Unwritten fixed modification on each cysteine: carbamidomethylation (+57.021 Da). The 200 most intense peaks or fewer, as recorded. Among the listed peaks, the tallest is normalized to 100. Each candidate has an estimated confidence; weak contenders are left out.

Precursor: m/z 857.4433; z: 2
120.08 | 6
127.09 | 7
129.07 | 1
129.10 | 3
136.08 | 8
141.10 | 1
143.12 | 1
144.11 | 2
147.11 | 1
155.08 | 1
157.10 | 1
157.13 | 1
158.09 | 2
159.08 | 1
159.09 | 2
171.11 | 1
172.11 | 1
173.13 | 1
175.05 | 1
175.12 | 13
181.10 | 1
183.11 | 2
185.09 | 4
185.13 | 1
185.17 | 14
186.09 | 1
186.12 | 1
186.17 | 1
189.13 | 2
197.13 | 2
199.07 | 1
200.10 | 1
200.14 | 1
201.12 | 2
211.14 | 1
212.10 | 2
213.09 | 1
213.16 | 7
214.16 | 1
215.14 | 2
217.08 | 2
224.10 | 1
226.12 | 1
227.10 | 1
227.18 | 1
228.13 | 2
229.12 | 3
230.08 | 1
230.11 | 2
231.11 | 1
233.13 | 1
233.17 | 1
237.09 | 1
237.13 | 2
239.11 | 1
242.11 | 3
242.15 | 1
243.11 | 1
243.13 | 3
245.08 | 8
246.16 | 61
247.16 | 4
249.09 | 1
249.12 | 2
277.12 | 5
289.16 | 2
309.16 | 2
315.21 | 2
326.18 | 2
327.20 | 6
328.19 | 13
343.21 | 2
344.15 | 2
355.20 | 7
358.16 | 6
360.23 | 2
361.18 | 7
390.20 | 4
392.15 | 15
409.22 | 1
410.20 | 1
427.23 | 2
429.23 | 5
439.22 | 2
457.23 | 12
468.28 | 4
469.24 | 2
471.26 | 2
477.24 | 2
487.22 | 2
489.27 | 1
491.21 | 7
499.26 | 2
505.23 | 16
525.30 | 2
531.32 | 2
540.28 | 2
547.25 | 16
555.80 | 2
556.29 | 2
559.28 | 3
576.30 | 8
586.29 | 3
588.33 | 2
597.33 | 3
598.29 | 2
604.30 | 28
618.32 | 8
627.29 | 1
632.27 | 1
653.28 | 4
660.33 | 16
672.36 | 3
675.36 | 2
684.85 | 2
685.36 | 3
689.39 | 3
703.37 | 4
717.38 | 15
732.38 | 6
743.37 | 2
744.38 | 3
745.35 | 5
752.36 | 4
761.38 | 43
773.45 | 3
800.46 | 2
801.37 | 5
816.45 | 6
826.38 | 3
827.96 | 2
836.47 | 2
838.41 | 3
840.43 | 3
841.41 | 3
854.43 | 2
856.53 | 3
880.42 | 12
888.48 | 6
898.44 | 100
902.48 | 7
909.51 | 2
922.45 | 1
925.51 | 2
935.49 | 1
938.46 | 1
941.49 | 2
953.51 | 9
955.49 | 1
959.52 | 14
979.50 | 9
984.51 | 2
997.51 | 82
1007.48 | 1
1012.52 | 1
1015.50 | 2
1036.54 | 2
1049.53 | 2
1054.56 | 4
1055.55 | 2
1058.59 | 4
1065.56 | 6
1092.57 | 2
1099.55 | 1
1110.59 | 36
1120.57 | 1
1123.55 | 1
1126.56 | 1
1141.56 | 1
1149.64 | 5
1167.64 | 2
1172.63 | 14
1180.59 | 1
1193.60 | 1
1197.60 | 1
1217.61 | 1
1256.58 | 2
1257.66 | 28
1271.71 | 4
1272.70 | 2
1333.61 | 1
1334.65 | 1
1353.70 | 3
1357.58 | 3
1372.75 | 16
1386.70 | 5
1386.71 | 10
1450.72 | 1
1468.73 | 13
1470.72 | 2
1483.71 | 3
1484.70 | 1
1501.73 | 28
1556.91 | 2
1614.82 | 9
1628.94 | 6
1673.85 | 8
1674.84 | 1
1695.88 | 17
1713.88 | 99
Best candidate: VLDEFIVHTLGEDAR - 99%
Chemical formula: C76H120N20O25
Precursor error: -0.8 ppm
Share of listed intensity explained: 69%
Bonds covered: 13 of 14
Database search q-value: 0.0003
Neutral mass: 1712.872 Da
Fragment assignments:
175.12 → y1
246.16 → y2
361.18 → y3
547.25 → y5
660.33 → y6
761.38 → y7
898.44 → y8
997.51 → y9
499.26 → y9(2+)
1110.59 → y10
555.80 → y10(2+)
1257.66 → y11
1386.70 → y12
1501.73 → y13
1614.82 → y14
213.16 → b2
328.19 → b3
457.23 → b4
604.30 → b5
717.38 → b6
816.45 → b7
953.51 → b8
1054.56 → b9
1167.64 → b10
1353.70 → b12
1468.73 → b13
158.09 → y1-NH3
743.37 → y7-H2O
880.42 → y8-H2O
979.50 → y9-H2O
684.85 → y12-H2O(2+)
1483.71 → y13-H2O
439.22 → b4-H2O
586.29 → b5-H2O
935.49 → b8-H2O
1149.64 → b10-H2O
1450.72 → b13-H2O
185.17 → a2
429.23 → a4
576.30 → a5
689.39 → a6
925.51 → a8
1713.88 → precursor
143.12 → int LG-CO
171.11 → int LG
197.13 → int TL-H2O
215.14 → int TL
217.08 → int DE-CO
237.13 → int VH
239.11 → int HT
245.08 → int DE
249.12 → int EF-CO
277.12 → int EF
358.16 → int LDE
360.23 → int FIV
390.20 → int EFI
392.15 → int DEF
409.22 → int HTLG
489.27 → int EFIV
505.23 → int LDEF
120.08 → imm. F
186.17 → a2 M+1
214.16 → b2 M+1
247.16 → y2 M+1

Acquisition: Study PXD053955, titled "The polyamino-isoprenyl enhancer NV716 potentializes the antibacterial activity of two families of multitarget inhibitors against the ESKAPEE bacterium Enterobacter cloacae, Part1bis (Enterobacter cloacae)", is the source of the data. The sample under study is from Enterobacter cloacae. Experimental condition: strain: ATCC 23355; material: cell lysate; extract: streptavidin enrichment of click-labelled proteins. The digestion used trypsin. Mass spectrometer: Q Exactive Plus. Multiply charged fragments may be listed at their singly charged m/z, since the data were charge-deconvoluted.